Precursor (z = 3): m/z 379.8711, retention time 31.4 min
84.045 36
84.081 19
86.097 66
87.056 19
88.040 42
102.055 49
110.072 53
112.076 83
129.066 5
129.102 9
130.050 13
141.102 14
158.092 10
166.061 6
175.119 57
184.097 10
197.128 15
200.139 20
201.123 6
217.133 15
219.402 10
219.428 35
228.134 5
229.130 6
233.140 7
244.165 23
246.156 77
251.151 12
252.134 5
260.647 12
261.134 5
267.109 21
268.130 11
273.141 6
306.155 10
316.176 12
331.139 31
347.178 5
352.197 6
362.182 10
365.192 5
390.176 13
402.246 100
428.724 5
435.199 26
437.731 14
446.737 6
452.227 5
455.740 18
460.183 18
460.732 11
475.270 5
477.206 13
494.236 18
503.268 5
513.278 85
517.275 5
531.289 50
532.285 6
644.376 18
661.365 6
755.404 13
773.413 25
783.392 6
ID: NIHEIEK(fo)AR (90%)
Modified residues: formylation on K7
Error: -2.1 ppm
Share of listed intensity explained: 58%
Cleavages seen: 7 of 8
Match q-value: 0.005
Precursor neutral mass: 1136.591 Da
Residues the ladder does not order: N1-I2
Peak identities: 175.119 y1, 246.156 y2, 402.246 y3, 531.289 y4, 644.376 y5, 773.413 y6, 455.740 y7++, 228.134 b2, 365.192 b3, 494.236 b4, 158.092 y1-NH3, 229.130 y2-NH3, 513.278 y4-H2O, 755.404 y6-H2O, 477.206 b4-NH3, 87.056 a1, 200.139 a2, 251.151 int IH, 267.109 int HE, 84.045 Imm-E-H2O, 86.097 Imm-L/I, 102.055 Imm-E, 110.072 Imm-H

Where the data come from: Taxon: Drosophila melanogaster. Proteins were digested with trypsin. Spectra from Q Exactive HF, fragmentation method HCD.